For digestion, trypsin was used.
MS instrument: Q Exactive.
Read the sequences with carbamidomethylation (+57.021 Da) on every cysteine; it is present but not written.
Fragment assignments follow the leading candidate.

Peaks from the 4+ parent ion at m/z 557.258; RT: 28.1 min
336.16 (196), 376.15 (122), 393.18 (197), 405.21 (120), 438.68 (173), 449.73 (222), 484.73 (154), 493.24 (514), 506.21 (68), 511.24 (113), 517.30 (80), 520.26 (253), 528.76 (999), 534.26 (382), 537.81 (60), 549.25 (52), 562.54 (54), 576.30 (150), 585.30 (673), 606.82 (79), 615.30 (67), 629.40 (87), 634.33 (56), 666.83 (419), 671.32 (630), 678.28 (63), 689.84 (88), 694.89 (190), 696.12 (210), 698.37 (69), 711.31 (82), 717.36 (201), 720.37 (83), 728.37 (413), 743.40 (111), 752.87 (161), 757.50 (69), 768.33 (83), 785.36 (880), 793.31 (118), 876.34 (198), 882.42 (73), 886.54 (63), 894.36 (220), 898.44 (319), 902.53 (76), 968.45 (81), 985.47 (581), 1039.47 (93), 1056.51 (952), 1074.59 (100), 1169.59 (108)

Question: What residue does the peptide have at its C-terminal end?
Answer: Arginine (R).

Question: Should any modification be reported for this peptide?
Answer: Yes, oxidation on M6.

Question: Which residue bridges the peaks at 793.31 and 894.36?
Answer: With a residue mass of 101.05, threonine (T) matches the gap of 101.05.

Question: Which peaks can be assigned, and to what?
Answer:
y5++	336.16
y6++	393.18
y3	405.21
b8-H2O++	438.68
y7++	449.73
y8-NH3++	484.73
y8++	493.24
y9++	528.76
y4	534.26
y10-H2O++	576.30
y10++	585.30
y11++	666.83
y5	671.32
y12++	717.36
y13++	752.87
y6-NH3	768.33
y6	785.36
b7	793.31
b8-H2O	876.34
b8	894.36
y7	898.44
y8-NH3	968.45
y8	985.47
y9-NH3	1039.47
y9	1056.51
y10	1169.59

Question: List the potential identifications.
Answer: TDDDKM[Oxidation]ATYLASLNHEETR (near certain, 99%)

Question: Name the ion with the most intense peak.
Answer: The signal at m/z 528.76 is annotated y9++: the last 9 residues (ASLNHEETR), charge 2+.

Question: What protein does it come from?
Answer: Porphobilinogen deaminase, chloroplastic (HEMC, Q43316), residues 281 to 299 (shared; other genes: 2).

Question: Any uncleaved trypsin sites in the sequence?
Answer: 1 skipped, after K5.

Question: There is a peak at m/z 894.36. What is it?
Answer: Identity of m/z 894.36: b8 - the first 8 residues (TDDDKMAT), charge 1+.